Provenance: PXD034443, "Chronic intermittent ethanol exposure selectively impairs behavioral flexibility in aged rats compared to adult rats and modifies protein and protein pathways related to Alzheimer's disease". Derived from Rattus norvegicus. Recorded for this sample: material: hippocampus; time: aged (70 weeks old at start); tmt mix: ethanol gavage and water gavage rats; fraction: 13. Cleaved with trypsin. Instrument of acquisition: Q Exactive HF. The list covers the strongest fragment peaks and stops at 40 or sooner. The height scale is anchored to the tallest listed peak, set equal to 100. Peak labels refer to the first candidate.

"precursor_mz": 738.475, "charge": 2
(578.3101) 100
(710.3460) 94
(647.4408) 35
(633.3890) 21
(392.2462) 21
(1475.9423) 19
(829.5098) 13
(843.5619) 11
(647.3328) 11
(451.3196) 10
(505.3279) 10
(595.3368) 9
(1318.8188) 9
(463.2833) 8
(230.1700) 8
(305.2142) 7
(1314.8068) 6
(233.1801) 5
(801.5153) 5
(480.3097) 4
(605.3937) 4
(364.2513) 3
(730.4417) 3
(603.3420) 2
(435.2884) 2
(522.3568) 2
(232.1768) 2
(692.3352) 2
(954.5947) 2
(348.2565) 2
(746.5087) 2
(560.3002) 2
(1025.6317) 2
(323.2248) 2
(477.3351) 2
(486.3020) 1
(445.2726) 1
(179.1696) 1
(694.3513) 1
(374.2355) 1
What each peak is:
y1 +K[TMTpro] 451.32
y3 +PV 647.44
y4 +V 746.51
y5 +P 843.56
b1 +[TMTpro]-S 392.25
b2 +L 505.33
b3 +Q 633.39
b4 +P 730.44
b5 +V 829.51
b7 +PV 1025.63
y6-NH3 954.59
a1 364.25
a2 477.34
a3 605.39
a5 801.52
p 1475.94
tag ion 305.21
Leading candidate: [TMTpro]-SLQPVPVK[TMTpro] (almost certain, 99%)
Modifications: a TMTpro tag on the N-terminus and a TMTpro tag on K8
Molecular formula: C56[13C]14H120N12[15N]4O17
Bond coverage: 6 of 7
Precursor neutral mass: 1474.935 Da
Termini: one end was not made by the enzyme
Residues the ladder does not order: P6-V7